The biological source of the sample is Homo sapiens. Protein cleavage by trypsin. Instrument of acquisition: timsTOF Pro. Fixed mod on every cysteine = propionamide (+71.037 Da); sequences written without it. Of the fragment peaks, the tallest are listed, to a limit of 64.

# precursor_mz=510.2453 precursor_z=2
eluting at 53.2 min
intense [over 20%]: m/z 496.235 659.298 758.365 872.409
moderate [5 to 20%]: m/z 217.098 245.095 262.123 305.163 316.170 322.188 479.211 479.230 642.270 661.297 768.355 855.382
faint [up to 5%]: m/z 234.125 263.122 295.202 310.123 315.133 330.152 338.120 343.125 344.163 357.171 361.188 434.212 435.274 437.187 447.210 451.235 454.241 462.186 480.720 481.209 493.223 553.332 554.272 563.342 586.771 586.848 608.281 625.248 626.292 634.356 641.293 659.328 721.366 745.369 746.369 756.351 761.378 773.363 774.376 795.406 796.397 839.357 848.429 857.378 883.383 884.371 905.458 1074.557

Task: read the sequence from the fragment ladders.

From precursor m/z 510.2453 and charge 2+, the neutral mass comes to 1018.476 Da.

y series read C-terminus first; origin at water plus a proton (19.018):
y2 322.188: +303.170 = a gap that fits F + R (order open)
y3 496.235: +174.047 = C(+71.04)
y4 659.298: +163.063 = Y
y5 758.365: +99.067 = V
y6 872.409: +114.044 = N
Delta mass, final y ion to intact peptide (MH+): 147.07 = F

That gives FNVYC<gap 303.170>; these steps do not settle the rest.

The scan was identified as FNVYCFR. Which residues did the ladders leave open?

303.170 Da is FR, whose residues add up to 303.170.
The whole peptide comes to 1018.469 Da, against 1018.476 measured.

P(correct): 99%
Marked peaks: 234.125 [a_2]; 245.095 [b_2-NH3]; 305.163 [y_2-NH3]; 310.123 [int YC-CO]; 322.188 [y_2]; 330.152 [y_4++]; 338.120 [int YC]; 344.163 [b_3-NH3]; 361.188 [b_3]; 437.187 [int VYC]; 479.211 [y_3-NH3]; 496.235 [y_3]; 642.270 [y_4-NH3]; 659.298 [y_4]; 758.365 [y_5]; 855.382 [y_6-NH3]; 872.409 [y_6]